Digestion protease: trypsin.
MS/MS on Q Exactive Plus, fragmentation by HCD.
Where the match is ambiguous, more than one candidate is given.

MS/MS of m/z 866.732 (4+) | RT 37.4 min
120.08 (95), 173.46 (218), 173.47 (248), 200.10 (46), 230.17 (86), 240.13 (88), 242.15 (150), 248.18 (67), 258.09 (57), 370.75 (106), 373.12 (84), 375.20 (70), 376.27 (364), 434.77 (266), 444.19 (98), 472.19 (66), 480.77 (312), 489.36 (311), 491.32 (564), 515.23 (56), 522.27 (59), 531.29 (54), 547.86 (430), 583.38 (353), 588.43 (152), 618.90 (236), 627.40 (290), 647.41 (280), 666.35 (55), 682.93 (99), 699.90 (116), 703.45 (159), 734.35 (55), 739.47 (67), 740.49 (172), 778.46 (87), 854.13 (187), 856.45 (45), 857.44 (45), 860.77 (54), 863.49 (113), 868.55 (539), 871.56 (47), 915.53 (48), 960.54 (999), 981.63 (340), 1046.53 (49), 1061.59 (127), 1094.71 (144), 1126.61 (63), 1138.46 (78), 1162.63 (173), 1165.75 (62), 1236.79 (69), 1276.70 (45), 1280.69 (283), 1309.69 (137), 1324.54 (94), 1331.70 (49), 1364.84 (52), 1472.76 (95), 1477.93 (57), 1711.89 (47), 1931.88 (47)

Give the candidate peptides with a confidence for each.
(+229.16)-QLGVLQLLAAGAIAGM(+15.99)PAAYFTTPC(+57.02)DVIK(+229.16)
Match confidence: 0.98

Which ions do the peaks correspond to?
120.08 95 imm F
173.46 218 none
173.47 248 none
200.10 46 int AAG
230.17 86 whole tag
240.13 88 int PAA
242.15 150 int LQ
248.18 67 none
258.09 57 int PC(+57.02)
370.75 106 none
373.12 84 int PC(+57.02)D
375.20 70 none
376.27 364 y1
434.77 266 none
444.19 98 none
472.19 66 int PC(+57.02)DV
480.77 312 y6^2+
489.36 311 y2
491.32 564 none
515.23 56 none
522.27 59 none
531.29 54 y7^2+
547.86 430 none
583.38 353 none
588.43 152 y3
618.90 236 none
627.40 290 b4
647.41 280 none
666.35 55 none
682.93 99 none
699.90 116 none
703.45 159 y4
734.35 55 none
739.47 67 none
740.49 172 b5
778.46 87 none
854.13 187 none
856.45 45 y13^2+
857.44 45 none
860.77 54 none
863.49 113 y5
868.55 539 b6
871.56 47 none
915.53 48 none
960.54 999 y6
981.63 340 b7
1046.53 49 none
1061.59 127 y7
1094.71 144 b8
1126.61 63 none
1138.46 78 none
1162.63 173 y8
1165.75 62 b9
1236.79 69 b10
1276.70 45 none
1280.69 283 none
1309.69 137 y9
1324.54 94 none
1331.70 49 none
1364.84 52 b12
1472.76 95 y10
1477.93 57 b13
1711.89 47 y13
1931.88 47 none

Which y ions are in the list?
y1, y2, y3, y4, y5, y6, y7, y8, y9, y10 and y13.

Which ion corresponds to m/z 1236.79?
You are looking at b10 at m/z 1236.79, which corresponds to the first 10 residues (QLGVLQLLAA), charge 1+.

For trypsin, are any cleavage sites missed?
Count: 0.

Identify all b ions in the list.
b4, b5, b6, b7, b8, b9, b10, b12 and b13.